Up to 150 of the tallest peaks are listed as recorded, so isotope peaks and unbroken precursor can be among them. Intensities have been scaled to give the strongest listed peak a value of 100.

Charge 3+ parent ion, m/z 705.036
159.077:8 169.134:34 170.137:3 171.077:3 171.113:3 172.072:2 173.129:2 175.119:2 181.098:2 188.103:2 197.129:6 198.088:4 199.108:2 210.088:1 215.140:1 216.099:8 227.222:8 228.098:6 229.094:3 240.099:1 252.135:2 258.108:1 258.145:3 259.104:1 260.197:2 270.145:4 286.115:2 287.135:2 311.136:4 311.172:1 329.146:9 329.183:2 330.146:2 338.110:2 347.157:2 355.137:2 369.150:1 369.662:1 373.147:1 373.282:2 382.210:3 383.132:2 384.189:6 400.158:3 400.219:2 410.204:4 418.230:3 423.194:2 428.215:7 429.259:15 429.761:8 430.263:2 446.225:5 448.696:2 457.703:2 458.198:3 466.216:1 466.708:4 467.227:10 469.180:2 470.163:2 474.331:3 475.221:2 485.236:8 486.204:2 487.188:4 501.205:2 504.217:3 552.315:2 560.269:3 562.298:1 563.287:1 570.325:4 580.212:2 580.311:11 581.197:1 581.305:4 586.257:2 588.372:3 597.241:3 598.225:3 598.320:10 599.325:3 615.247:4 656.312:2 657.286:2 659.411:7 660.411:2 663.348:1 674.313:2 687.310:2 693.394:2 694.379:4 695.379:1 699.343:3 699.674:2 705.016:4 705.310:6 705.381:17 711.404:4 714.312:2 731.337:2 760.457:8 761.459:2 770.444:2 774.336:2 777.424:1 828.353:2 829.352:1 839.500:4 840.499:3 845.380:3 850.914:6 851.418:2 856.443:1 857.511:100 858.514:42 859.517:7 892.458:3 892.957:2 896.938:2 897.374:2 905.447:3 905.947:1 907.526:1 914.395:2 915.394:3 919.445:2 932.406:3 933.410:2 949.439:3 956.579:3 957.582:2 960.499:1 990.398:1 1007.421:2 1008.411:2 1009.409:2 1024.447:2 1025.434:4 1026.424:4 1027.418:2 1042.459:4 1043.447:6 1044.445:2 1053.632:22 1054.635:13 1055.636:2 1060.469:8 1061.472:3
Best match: ASSTVNNGNSQPVPTANTIIK
P(correct): 99%
Modifications: none; Calculated mass: 2112.0811 Da; Explained intensity: 69%; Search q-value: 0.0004; From protein: Probable ATP-dependent RNA helicase DDX6 (ddx6, A0AC58HUN9); Residues the ladder does not order: A1-S2, S3-T4, I20-K21
Annotation:
m/z 857.51: y8
m/z 858.51: y8 13C
m/z 169.13: int. PV-CO
m/z 1053.63: y10
m/z 429.26: y8++
m/z 1054.64: y10 13C
m/z 580.31: int. PVPTAN
m/z 598.32: int. PTANTI
m/z 329.15: b4-H2O
m/z 429.76: y8++ 13C
m/z 1060.47: b11
m/z 760.46: y7
m/z 159.08: b2
m/z 216.10: int. SQ
m/z 485.24: int. PTANT
m/z 659.41: y6
m/z 428.22: b5-H2O
m/z 859.52: y8 13C2
m/z 1043.45: b11-NH3
m/z 384.19: int. PTAN
m/z 197.13: int. PV
m/z 228.10: b3-H2O
m/z 446.23: b5
m/z 839.50: y8-H2O
m/z 198.09: int. SQ-H2O
m/z 270.15: int. PTA
m/z 1042.46: b11-H2O
m/z 474.33: y4
m/z 560.27: b6
m/z 840.50: y8-H2O 13C
m/z 932.41: b10
m/z 171.11: int. PT-CO
m/z 845.38: b9
m/z 400.16: int. NNGN
m/z 588.37: y5
m/z 1061.47: b11 13C
m/z 599.33: int. PTANTI 13C
m/z 229.09: int. NN
m/z 956.58: y9
m/z 418.23: a5
m/z 170.14: int. PV-CO 13C
m/z 199.11: int. PT
m/z 660.41: y6 13C
m/z 260.20: y2
m/z 347.16: b4
m/z 674.31: b7
m/z 287.14: int. TAN
m/z 914.40: b10-H2O
m/z 252.14: int. PTA-H2O
m/z 400.22: int. ANTI
m/z 828.35: b9-NH3
m/z 957.58: y9 13C
m/z 731.34: b8
m/z 761.46: y7 13C
m/z 181.10: int. PT-H2O
m/z 714.31: b8-NH3
m/z 188.10: int. SQ-CO
m/z 286.12: int. NNG
m/z 329.18: int. NTI
m/z 330.15: b4-H2O 13C
m/z 1055.64: y10 13C2
m/z 933.41: b10 13C
m/z 1044.45: b11-NH3 13C
m/z 373.28: y3
m/z 657.29: b7-NH3
m/z 172.07: int. NG
m/z 430.26: y8++ 13C2
m/z 829.35: b9-NH3 13C
m/z 259.10: int. GNS
m/z 311.17: int. NTI-H2O
m/z 215.14: int. TI
m/z 373.15: int. NGNS
m/z 777.42: y15++

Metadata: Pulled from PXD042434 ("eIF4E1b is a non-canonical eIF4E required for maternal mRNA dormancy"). Sample: Danio rerio. Protein digestion was performed with trypsin. Fragmentation = HCD.